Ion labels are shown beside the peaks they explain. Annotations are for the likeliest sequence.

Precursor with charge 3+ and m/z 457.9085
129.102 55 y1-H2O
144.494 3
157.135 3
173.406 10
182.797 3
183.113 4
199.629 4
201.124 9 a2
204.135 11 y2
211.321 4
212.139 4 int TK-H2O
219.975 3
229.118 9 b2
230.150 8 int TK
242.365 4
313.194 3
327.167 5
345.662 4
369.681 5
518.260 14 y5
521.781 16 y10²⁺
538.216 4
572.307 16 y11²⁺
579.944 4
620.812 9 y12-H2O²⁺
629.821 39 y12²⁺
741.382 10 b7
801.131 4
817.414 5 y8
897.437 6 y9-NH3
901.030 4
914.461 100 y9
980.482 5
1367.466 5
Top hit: LDTKPGEINAEGK
Reliability: 99%
Elemental formula: C58H98N16O22; Precursor error: -0.4 ppm; Share of listed intensity explained: 80%; Bond coverage: 8 of 12; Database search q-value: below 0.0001; Taxon: Ferrimicrobium acidiphilum

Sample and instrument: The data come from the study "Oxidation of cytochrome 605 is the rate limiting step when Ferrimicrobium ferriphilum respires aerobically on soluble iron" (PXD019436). Organism of origin: Ferrimicrobium acidiphilum DSM 19497. Sample details: strain: DSM 19497; material: cells. Enzyme: trypsin. The instrument in this experiment was Orbitrap Fusion; ions were fragmented by HCD.